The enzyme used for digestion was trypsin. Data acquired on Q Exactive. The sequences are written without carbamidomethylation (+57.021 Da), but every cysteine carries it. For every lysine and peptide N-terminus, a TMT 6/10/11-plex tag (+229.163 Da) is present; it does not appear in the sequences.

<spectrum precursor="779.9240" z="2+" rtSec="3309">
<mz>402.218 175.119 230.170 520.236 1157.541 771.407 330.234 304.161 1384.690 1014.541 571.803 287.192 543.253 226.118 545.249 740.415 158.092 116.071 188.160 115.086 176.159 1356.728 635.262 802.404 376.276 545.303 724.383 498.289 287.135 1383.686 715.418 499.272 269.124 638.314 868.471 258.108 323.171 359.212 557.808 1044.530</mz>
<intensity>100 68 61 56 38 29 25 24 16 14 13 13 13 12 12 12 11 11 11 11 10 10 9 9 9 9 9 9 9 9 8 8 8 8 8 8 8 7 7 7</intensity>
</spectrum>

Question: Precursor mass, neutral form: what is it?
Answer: M = (m/z − 1.00728) × 2 = 1557.833 Da.

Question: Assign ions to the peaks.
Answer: 175.12 (y1+), 304.16 (y2+), 545.30 (y4+), 802.40 (y6+), 1044.53 (y8+), 359.21 (b1+), 1014.54 (b6+), 571.80 (b7++), 158.09 (y1-NH3+), 287.14 (y2-NH3+), 498.29 (b2-NH3+), 740.42 (b4-NH3+), 868.47 (b5-NH3+), 771.41 (p-NH3++), 230.17 (whole tag)

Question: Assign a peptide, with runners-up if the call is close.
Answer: ERLEQEQLER
Estimated probability: 99%
Competing matches: none close